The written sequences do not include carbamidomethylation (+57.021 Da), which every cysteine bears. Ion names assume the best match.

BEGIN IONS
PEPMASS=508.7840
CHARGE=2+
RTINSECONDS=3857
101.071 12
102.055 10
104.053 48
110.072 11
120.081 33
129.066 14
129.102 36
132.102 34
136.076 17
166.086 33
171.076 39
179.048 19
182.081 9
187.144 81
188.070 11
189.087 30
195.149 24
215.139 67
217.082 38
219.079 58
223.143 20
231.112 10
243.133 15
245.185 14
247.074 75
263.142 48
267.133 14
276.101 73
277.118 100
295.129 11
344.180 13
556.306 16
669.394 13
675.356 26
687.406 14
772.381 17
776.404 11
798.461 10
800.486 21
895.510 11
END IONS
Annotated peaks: 132.10 -> y1, 245.19 -> y2, 687.41 -> y6, 800.49 -> y7, 217.08 -> b2, 772.38 -> b7, 669.39 -> y6-H2O, 189.09 -> a2, 101.07 -> immonium Q
Candidates:
1) TDLDKAQLL (prob. 0.98)
Modifications: none
Monoisotopic mass: 1015.5550 Da
Measured neutral mass: 1015.553 Da
Residues the ladder does not order: T1-D2, D4-Q7

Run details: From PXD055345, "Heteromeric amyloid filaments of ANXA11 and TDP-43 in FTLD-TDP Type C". The sample analysed here came from Homo sapiens. Sample details: material: prefrontal cortex, sarkosyl-insoluble filament extract; clinical group: FTLD-TDP type C; extract: sarkosyl-insoluble, chymotrypsin digest; fraction: 1. The protease used was chymotrypsin. The instrument in this experiment was Q Exactive Plus; ions were fragmented by HCD.